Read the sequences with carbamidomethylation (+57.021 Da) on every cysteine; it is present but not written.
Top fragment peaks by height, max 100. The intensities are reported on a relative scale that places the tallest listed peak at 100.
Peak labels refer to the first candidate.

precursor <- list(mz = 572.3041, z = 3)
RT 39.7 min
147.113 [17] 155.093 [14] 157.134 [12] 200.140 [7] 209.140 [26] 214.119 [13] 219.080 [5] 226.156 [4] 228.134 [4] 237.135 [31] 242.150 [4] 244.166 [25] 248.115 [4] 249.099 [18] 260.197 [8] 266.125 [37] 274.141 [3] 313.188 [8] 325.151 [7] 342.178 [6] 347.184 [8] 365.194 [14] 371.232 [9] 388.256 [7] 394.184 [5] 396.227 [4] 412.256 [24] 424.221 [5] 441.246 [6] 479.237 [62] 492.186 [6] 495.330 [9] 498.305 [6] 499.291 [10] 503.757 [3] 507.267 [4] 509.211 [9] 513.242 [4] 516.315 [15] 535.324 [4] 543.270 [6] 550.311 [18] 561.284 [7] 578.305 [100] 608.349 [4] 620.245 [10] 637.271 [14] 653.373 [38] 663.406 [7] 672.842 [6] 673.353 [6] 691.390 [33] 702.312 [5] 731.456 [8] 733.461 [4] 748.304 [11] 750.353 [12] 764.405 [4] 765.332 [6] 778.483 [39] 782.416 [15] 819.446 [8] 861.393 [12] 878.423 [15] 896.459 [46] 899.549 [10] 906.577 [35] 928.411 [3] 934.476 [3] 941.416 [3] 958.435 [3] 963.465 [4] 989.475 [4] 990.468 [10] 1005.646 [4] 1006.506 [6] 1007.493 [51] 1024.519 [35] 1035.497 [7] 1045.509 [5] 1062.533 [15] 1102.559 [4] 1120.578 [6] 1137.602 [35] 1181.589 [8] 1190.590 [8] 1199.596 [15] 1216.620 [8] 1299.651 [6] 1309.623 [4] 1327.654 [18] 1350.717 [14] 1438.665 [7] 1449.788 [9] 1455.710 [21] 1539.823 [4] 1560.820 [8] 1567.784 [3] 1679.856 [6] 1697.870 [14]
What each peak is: [(147.113, "y1"), (200.140, "QV-CO internal"), (214.119, "VN internal"), (228.134, "QV internal"), (242.150, "LQ internal"), (248.115, "b2-H2O"), (249.099, "b2-NH3"), (260.197, "y2"), (266.125, "b2"), (313.188, "VNV internal"), (342.178, "QVN internal"), (347.184, "b3-H2O"), (365.194, "b3"), (371.232, "y3-NH3"), (388.256, "y3"), (394.184, "HQQ internal"), (441.246, "QVNV internal"), (479.237, "b4"), (498.305, "y4-H2O"), (499.291, "y4-NH3"), (503.757, "y8-H2O^2"), (507.267, "HQQL internal"), (509.211, "QNEH internal"), (516.315, "y4"), (550.311, "a5"), (561.284, "b5-NH3"), (578.305, "b5"), (653.373, "y5"), (691.390, "b6"), (764.405, "y6-H2O"), (782.416, "y6"), (819.446, "b7"), (896.459, "y7"), (1006.506, "y8-H2O"), (1007.493, "y8-NH3"), (1024.519, "y8"), (1045.509, "b9-NH3"), (1062.533, "b9"), (1120.578, "y9-NH3"), (1137.602, "y9"), (1181.589, "b10-H2O"), (1199.596, "b10"), (1299.651, "a11"), (1327.654, "b11"), (1350.717, "y11"), (1449.788, "y12"), (1455.710, "b12"), (1560.820, "y13-NH3")]
Proposed sequence: HQVNVLQNEHQQLK (very high, 99%)
Chemical formula: C73H119N25O23
Mass error: -0.3 ppm
Backbone bonds with an ion: 12 of 13
Source protein: Uncharacterized protein (g.23177, A0A1B6F2U8)
Residues: 220-233
Likely also present: HVKPGLVPAPK/2 at m/z 571.86, with b2 237.135, y2 244.166, y4 412.256, b7 731.456, y8 778.483, b9 899.549, y9 906.577, y10 1005.646

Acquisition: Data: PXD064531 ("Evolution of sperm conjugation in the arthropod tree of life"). Sample details: organism: Cuerna striata; material: spermatostyles (pooled from several males); extract: SDS-PAGE gel slice, in-gel tryptic digest; fraction: gel slice 2. Digested with trypsin. Instrument = Orbitrap Fusion Lumos.